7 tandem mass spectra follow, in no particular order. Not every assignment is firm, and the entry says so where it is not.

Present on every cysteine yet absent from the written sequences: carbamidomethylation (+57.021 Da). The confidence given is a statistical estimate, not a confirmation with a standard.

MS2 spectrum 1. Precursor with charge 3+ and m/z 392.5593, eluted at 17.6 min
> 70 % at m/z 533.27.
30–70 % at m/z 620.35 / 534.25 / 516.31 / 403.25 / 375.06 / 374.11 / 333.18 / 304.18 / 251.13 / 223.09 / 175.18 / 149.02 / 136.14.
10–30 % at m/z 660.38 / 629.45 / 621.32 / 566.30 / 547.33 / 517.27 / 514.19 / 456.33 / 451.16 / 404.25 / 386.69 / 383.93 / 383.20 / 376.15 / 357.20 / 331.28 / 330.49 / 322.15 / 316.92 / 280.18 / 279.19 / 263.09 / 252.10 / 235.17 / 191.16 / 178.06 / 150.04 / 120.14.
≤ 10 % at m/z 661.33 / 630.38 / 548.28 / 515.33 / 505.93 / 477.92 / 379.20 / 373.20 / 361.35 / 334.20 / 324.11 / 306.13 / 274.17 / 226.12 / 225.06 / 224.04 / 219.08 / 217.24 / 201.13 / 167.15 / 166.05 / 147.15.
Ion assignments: y1 +R = 175.18, y2 +E = 304.18, y3 +V = 403.25, y4 +L = 516.31, y5 +L = 629.45, y6(2+) +Q = 379.20, y8(2+) +RP = 505.93, b1 +[Formyl]-H = 166.05, b2 +R = 322.15, b4 +PQ = 547.33, b4(2+) = 274.17, b5 +L = 660.38, y5-H2O(2+) = 306.13, y3+i = 404.25, y4+i = 517.27, b4+i = 548.28, b5+i = 661.33
What it could be:
1. [Formyl]-HRPQLLVER 0.70
2. something else 0.30

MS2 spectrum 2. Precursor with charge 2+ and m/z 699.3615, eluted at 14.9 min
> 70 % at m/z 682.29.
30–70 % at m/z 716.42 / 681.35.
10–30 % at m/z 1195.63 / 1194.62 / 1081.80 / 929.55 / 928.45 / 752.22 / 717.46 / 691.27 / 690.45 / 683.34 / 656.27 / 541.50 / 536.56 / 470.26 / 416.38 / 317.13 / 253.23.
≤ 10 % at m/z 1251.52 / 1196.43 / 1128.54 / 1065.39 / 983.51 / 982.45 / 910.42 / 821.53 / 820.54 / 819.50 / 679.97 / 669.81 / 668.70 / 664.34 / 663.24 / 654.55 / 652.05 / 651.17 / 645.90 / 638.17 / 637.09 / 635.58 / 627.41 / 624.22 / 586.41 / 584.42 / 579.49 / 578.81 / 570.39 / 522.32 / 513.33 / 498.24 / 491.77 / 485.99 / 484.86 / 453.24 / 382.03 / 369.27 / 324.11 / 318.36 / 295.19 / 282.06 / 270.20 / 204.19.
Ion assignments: y2 +GK = 204.19, y3 +L = 317.13, y6 +HM[Dioxidation]V = 716.42, y8 +PD = 928.45, y10 +AE = 1128.54, b2 +LR = 270.20, b4 +AE = 470.26, b6 +PD = 682.29, b7 +H = 819.50, b8 +M[Dioxidation] = 982.45, b9(2+) +V = 541.50, b10 +L = 1194.62, b11 +G = 1251.52, y8-H2O = 910.42, b2-NH3 = 253.23, b3-NH3 = 324.11, b4-NH3 = 453.24, y4 or y7(2+) = 416.38, precursor-H2O(2+) = 690.45, b6+i = 683.34, y6+i = 717.46, y8+i = 929.55, b10+i = 1195.63
What it could be:
1. LRAEPDHM[Dioxidation]VLGK 0.90
Order taken from the database: L1-R2, A3-E4, P5-D6

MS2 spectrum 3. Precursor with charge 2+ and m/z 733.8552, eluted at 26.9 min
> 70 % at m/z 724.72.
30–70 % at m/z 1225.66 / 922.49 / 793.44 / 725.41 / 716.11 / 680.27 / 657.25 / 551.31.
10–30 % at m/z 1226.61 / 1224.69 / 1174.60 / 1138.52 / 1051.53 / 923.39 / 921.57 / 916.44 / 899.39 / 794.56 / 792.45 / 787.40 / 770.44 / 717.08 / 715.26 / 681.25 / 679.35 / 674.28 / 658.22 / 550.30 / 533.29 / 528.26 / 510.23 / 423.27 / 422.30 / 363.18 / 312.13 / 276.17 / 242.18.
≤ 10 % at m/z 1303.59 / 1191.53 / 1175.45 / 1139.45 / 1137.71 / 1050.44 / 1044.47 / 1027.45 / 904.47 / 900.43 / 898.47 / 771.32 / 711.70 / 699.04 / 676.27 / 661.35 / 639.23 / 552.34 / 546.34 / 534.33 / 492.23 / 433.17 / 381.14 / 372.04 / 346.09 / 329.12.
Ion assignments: y2 +Q[Deamidated]K = 276.17, y3 +F = 423.27, y4 +Q = 551.31, y5 +E = 680.27, y6 +L = 793.44, y7 +E = 922.49, y8 +E = 1051.53, y9 +S = 1138.52, y10 +S = 1225.66, b2 +QL = 242.18, b3 +S = 329.12, b6 +SEE = 674.28, b7 +L = 787.40, b8 +E = 916.44, b9 +Q = 1044.47, b10 +F = 1191.53, y4-H2O = 533.29, y7-H2O = 904.47, b3-NH3 = 312.13, b5-NH3 = 528.26, b7-NH3 = 770.44, b8-H2O = 898.47, b8-NH3 = 899.39, b9-NH3 = 1027.45, b10-NH3 = 1174.60, b11-NH3 = 1303.59, precursor-H2O(2+) = 724.72, y4+i = 552.34, y5+i = 681.25, b7-NH3+i = 771.32, y6+i = 794.56, b8-NH3+i = 900.43, y7+i = 923.39, y9+i = 1139.45, b10-NH3+i = 1175.45, y10+i = 1226.61
What it could be:
1. QLSSEELEQFQ[Deamidated]K 0.95
Order taken from the database: Q1-L2, Q11-K12

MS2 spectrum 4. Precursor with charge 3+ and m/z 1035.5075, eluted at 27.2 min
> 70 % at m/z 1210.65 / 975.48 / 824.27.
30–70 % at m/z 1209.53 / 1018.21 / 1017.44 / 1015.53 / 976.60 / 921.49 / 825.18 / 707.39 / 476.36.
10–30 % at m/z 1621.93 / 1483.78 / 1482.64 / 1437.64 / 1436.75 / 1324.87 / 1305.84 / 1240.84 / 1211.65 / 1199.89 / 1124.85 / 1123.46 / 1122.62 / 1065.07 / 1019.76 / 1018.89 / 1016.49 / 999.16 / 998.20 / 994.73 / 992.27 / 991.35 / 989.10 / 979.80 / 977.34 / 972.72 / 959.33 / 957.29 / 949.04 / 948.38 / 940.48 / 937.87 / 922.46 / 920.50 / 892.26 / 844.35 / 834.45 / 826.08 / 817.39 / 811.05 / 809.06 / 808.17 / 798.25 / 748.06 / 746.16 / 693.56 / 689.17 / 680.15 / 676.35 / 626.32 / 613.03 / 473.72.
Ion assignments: y4 = 476.36, y6 +SI = 676.35, y8 +SA = 834.45, y9 +S = 921.49, y11 +SN = 1122.62, y12 +S = 1209.53, y14 +NI = 1436.75, y16 +GQ = 1621.93, y21(2+) = 1065.07, y24(2+) +PGN[Deamidated] = 1199.89, b6 = 707.39, b17(2+) = 892.26, y9+i = 922.46, y11+i = 1123.46
What it could be:
1. TGQEYKPGN[Deamidated]PPAEIGQNISSNSSASILESK 0.55
2. TGQEYKPGNPPAEIGQNISSNSSASILESK via the M+1 peak 0.10
3. TGQEYKPGNPPAEIGQN[Deamidated]ISSNSSASILESK 0.05
4. something else 0.30

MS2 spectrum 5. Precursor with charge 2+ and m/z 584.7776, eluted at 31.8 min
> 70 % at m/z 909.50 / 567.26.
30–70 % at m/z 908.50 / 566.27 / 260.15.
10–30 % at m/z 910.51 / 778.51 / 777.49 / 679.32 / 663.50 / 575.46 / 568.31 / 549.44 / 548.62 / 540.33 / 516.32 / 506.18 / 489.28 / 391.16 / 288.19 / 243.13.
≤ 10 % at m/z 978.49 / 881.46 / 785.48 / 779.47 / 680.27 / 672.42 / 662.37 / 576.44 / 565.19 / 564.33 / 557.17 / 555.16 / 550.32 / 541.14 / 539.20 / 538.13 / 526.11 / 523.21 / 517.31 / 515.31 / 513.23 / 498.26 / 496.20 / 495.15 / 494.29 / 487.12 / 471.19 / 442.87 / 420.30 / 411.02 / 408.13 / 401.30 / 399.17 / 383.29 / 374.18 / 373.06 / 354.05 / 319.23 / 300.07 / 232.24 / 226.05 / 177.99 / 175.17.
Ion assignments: y1 +R = 175.17, y2 +I = 288.19, y3 +I = 401.30, y4 +N[Deamidated] = 516.32, y5 +F = 663.50, y6 +D = 778.51, y7 +M = 909.50, b2 +VC = 260.15, b3 +M = 391.16, b4 +D = 506.18, b7 +FN[Deamidated]I = 881.46, y3-H2O = 383.29, b2-NH3 = 243.13, b3-NH3 = 374.18, a2 = 232.24, y6+i = 779.47, y7+i = 910.51
What it could be:
1. VCMDFN[Deamidated]IIR 0.98
Order taken from the database: V1-C2

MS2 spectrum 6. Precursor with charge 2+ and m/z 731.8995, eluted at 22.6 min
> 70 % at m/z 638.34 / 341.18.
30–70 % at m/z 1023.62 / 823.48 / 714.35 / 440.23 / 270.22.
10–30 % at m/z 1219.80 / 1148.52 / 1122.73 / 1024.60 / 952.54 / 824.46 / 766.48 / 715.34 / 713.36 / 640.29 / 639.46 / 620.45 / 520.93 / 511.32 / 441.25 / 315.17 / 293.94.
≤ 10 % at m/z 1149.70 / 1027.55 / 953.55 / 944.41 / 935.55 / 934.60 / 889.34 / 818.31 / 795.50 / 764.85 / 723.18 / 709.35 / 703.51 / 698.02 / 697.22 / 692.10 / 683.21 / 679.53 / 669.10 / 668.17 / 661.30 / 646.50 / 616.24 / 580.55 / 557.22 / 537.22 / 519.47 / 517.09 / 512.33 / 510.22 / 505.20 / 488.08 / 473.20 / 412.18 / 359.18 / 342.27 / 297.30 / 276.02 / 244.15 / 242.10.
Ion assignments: y2 +PK = 244.15, y3 +A = 315.17, y6 +PPE = 638.34, y7 +K = 766.48, y8 +G = 823.48, y9 +E = 952.54, y10 +A = 1023.62, y11 +V = 1122.73, b2 +[Formyl]-QL = 270.22, b3 +A = 341.18, b4 +V = 440.23, b5 +A = 511.32, b7 +EG = 697.22, b11 = 1148.52, y3-H2O = 297.30, y6-H2O = 620.45, y9-H2O = 934.60, a2 = 242.10, b4+i = 441.25, y6+i = 639.46, y8+i = 824.46, y9+i = 953.55, y10+i = 1024.60, b11+i = 1149.70
What it could be:
1. [Formyl]-QLAVAEGKPPEAPK 0.90
Order taken from the database: Q1-L2, P9-E11, P13-K14

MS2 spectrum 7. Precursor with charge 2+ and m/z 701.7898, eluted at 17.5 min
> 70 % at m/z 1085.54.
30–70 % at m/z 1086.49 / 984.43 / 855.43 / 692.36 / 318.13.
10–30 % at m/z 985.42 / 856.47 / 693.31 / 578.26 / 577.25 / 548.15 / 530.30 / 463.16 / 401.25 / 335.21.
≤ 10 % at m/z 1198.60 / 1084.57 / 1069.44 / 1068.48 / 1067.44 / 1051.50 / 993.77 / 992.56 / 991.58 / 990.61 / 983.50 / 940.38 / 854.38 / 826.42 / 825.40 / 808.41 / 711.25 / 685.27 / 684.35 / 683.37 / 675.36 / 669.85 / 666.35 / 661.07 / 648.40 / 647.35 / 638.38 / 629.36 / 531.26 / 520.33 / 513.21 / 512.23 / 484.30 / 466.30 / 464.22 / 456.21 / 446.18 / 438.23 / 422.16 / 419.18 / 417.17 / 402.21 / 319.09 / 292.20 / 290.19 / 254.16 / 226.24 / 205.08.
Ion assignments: y2 +CR = 335.21, y3 +Q = 463.16, y4 +N[Deamidated] = 578.26, y5 +N = 692.36, y6 +Y = 855.43, y7 +E = 984.43, y8 +T = 1085.54, y9 +I = 1198.60, b2 +M[Oxidation]G = 205.08, b3 +I = 318.13, b4 +T = 419.18, b5 +E = 548.15, b6 +Y = 711.25, b7 +N = 825.40, b8 +N[Deamidated] = 940.38, b9 +Q = 1068.48, y3-NH3 = 446.18, y5-NH3 = 675.36, y8-H2O = 1067.44, b4-H2O = 401.25, b5-H2O = 530.30, b7-NH3 = 808.41, b9-NH3 = 1051.50, a3 = 290.19, a5 = 520.33, a6 = 683.37, y3+i = 464.22, b5-H2O+i = 531.26, y6+i = 856.47, y7+i = 985.42, b9+i = 1069.44, y8+i = 1086.49
What it could be:
1. M[Oxidation]GITEYNN[Deamidated]QCR 0.70
2. M[Oxidation]GITEYN[Deamidated]NQCR 0.25
Localization is not certain.

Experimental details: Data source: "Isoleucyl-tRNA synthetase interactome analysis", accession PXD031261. Sample: Homo sapiens. Sample details: strain: HEK293T; material: cells; extract: anti-Flag affinity purification eluate, in-gel tryptic digest. Protein cleavage by trypsin. Setup: Orbitrap Fusion Lumos, CID. Fragment masses are of low resolution, good to about 0.5 m/z.